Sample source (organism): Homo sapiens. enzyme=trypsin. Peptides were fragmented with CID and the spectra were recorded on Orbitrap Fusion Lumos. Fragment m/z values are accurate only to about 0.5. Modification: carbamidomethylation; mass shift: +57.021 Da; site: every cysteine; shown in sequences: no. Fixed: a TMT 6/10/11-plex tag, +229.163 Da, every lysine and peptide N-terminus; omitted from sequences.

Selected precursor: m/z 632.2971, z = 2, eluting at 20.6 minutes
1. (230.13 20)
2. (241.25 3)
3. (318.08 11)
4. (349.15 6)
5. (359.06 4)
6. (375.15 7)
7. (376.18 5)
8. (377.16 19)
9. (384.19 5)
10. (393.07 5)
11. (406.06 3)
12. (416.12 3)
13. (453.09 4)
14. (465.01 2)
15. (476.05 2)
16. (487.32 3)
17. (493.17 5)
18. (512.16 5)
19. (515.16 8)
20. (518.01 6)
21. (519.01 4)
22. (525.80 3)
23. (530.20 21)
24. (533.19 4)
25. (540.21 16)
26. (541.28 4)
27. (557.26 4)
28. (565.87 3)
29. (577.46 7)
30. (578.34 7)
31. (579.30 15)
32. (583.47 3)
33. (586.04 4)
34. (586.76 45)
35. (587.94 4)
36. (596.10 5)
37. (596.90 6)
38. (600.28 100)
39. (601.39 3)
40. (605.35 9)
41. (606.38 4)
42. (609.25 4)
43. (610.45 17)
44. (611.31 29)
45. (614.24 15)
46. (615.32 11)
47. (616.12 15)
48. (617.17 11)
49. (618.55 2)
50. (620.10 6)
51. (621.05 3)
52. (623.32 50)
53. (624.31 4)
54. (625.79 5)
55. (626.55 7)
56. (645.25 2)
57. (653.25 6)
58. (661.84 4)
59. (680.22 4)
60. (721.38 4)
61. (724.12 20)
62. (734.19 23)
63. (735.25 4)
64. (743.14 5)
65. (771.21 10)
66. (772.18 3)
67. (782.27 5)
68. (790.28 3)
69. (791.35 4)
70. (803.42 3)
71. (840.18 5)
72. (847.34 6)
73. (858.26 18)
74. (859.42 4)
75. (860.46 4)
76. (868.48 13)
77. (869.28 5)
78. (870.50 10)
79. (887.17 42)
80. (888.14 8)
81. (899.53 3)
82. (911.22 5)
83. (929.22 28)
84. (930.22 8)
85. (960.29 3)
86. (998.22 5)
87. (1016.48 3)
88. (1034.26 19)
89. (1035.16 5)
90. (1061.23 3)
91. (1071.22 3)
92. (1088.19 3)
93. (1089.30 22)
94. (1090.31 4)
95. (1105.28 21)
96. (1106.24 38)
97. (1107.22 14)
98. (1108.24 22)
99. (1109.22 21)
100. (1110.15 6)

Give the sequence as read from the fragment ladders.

Taking the precursor at m/z 632.2971 with its charge of 2+, we get a neutral mass of 1262.580 Da.

Beginning at water plus a proton (19.018), read the y ions from the C-terminus:
y ion 406.06: +387.04 = an open gap
y ion 493.17: +87.11 = S
y ion 724.12: +230.95 = a gap consistent with A + C(+57.02)
y ion 887.17: +163.05 = Y
Delta mass, final y ion to intact peptide (MH+): 376.42 = F with the terminal +229.16

b series, read from the N-terminus, starting from a proton (1.007):
b1 377.16: +376.15 = F with the terminal +229.16
b2 540.21: +163.05 = Y
b3 611.31: +71.10 = A
b4 771.21: +159.90 = C(+57.02)
b5 858.26: +87.05 = S
b6 929.22: +70.96 = A
b7 1089.30: +160.08 = C(+57.02)
From: last b ion; to: whole peptide (MH+ - H2O); difference: 156.28 = R

The match is the peptide FYACSACR. Its calculated mass is 1262.574 Da.

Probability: 99%
Labelled peaks: precursor-H2O++ at 623.32, y7 at 887.17, b3 at 611.31, b6 at 929.22, b7 at 1089.30, y6 at 724.12, b1 at 377.16, b5 at 858.26, b2 at 540.21, y2-NH3 or y5-H2O++ at 318.08, b4 at 771.21, b6 isotope at 930.22, y7 isotope at 888.14, a1 at 349.15, b6-H2O at 911.22, a2 at 512.16, b5-H2O at 840.18, y4 at 493.17, b7 isotope at 1090.31, b5 isotope at 859.42, b2 isotope at 541.28, y3 at 406.06, b4 isotope at 772.18, y4-NH3 at 476.05